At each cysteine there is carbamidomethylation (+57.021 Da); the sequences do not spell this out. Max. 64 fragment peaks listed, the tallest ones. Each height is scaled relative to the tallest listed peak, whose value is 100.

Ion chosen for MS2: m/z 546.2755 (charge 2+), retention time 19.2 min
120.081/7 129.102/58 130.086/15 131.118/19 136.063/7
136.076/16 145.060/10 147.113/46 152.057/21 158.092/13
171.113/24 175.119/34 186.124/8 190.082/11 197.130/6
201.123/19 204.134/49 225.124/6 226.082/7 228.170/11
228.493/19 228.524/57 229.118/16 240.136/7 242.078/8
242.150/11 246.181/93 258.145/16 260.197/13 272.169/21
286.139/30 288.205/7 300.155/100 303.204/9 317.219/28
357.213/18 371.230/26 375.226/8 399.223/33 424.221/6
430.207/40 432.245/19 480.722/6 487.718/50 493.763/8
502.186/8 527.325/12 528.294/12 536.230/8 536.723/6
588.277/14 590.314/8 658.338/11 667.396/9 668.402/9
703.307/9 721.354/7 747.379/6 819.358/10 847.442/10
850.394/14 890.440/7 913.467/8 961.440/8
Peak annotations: 147.11 y1 +K, 204.13 y2 +G, 590.31 y6, 721.35 y7 +M, 850.39 y8 +E, 171.11 b2 +LG, 242.15 b3 +A, 129.10 y1-18, 130.09 y1-17, 186.12 y2-18, 357.21 y4-17, 480.72 y10-18^2+
Best candidate: LGAEMESLGGK (prob. 0.95)
Modified residues: none; Molecular formula: C45H78N12O17S; Mass error: +3.3 ppm; Backbone bonds with an ion: 6 of 10; Protein's organism: Homo sapiens; Order taken from the database: L1-G2, E6-G9

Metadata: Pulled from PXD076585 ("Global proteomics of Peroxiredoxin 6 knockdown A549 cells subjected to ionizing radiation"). The analysed material came from Homo sapiens. Sample conditions: strain: A549; material: cells. Digest: trypsin. The mass spectrometer used was Orbitrap Exploris 480, with HCD as the fragmentation method.